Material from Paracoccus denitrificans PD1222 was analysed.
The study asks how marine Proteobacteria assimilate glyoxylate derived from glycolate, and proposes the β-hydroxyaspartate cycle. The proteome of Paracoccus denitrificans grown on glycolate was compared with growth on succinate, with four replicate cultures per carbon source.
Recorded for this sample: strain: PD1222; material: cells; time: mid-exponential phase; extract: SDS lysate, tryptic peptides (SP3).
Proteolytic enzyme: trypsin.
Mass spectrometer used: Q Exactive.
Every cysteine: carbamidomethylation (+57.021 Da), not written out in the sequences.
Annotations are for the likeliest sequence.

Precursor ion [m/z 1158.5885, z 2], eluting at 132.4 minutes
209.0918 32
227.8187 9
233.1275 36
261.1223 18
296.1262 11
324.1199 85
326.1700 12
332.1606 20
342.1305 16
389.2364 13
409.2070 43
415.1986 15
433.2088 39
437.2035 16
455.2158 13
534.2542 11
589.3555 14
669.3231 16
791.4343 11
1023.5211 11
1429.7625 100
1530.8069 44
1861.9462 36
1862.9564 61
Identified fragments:
389.2364,y3 +IEK
589.3555,y5 +SI
791.4343,y7 +MA
1429.7625,y13
1530.8069,y14 +T
1861.9462,y17 +PYA
342.1305,b3 +EPD
455.2158,b4 +L
209.0918,b2-H2O
324.1199,b3-H2O
437.2035,b4-H2O
534.2542,b5-H2O
233.1275,int(PY-CO)
261.1223,int(PY)
326.1700,int(PDL)
332.1606,int(PYA)
433.2088,int(PYAT)
1862.9564,y17+i
What it could be:
1. EPDLPYATPEEALVMASIIEK (strong, 90%)
Chemical formula: C104H166N22O35S; Calculated mass: 2315.1607 Da; Error: +0.8 ppm; Bond coverage: 7 of 20; Protein match: Endolytic murein transglycosylase (mltG, A1B643); Taxon: Paracoccus denitrificans; Observed mass: 2315.162 Da; Stretches of unproven order: E1-D3, P5-A7, P9-V14, M15-A16, S17-I18, I19-K21